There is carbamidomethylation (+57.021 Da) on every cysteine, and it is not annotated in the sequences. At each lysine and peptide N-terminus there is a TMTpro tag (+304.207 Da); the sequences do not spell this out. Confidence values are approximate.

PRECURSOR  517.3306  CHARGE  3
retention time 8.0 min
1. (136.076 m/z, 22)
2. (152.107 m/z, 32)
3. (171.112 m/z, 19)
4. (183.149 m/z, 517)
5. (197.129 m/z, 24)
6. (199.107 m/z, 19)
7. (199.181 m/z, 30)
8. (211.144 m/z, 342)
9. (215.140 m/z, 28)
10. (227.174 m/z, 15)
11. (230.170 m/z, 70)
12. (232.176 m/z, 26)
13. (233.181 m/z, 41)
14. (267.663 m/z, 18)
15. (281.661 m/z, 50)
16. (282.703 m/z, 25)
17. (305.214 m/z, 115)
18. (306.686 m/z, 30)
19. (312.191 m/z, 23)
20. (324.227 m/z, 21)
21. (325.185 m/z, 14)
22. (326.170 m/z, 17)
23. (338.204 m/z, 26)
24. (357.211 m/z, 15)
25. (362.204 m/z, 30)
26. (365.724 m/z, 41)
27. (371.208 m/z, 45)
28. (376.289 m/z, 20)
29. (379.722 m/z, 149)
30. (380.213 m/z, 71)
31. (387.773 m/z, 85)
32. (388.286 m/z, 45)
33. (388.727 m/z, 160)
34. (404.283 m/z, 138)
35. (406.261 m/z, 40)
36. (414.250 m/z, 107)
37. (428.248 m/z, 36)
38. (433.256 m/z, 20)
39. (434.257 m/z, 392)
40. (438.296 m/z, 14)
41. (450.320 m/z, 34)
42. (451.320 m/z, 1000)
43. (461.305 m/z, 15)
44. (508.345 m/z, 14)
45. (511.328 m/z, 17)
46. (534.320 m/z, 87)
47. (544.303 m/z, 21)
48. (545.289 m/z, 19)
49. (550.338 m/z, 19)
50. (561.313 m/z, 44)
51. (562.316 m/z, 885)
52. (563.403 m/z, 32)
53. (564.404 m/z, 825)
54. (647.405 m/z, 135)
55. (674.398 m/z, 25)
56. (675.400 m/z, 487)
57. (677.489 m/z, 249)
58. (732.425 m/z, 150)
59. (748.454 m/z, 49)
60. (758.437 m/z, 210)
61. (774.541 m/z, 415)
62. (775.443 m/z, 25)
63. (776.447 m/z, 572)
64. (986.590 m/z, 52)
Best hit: EQLTPLIK
Probability: 99%
Monoisotopic mass: 1548.9736 Da; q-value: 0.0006; Protein match: Apolipoprotein A-II (APOA2, P02652); Protein positions: 70-77; Taxon: Homo sapiens
Peak labels: {"451.320": "y1", "564.404": "y2", "282.703": "y2^2", "677.489": "y3", "774.541": "y4", "387.773": "y4^2", "438.296": "y5^2", "434.257": "b1", "562.316": "b2", "675.400": "b3", "776.447": "b4", "986.590": "b6", "544.303": "b2-H2O", "545.289": "b2-NH3", "758.437": "b4-H2O", "406.261": "a1", "534.320": "a2", "647.405": "a3", "748.454": "a4", "511.328": "prec-H2O^3", "171.112": "internal TP-CO", "183.149": "internal PL-CO", "197.129": "internal LT-H2O", "199.107": "internal TP", "199.181": "internal LI-CO", "211.144": "internal PL", "215.140": "internal LT", "227.174": "internal LI", "312.191": "internal LTP", "324.227": "internal PLI", "305.214": "whole tag"}

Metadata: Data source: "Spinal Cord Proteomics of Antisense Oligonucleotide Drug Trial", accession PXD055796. The biological source of the sample is Homo sapiens. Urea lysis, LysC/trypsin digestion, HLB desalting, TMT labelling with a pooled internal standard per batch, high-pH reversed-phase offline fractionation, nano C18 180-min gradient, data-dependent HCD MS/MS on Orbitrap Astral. Recorded for this sample: run type: fraction series; material: spinal cord tissue; extract: high-pH reversed-phase peptide fraction; fraction: 06. Protein digestion was performed with trypsin. Setup: Orbitrap Astral, HCD.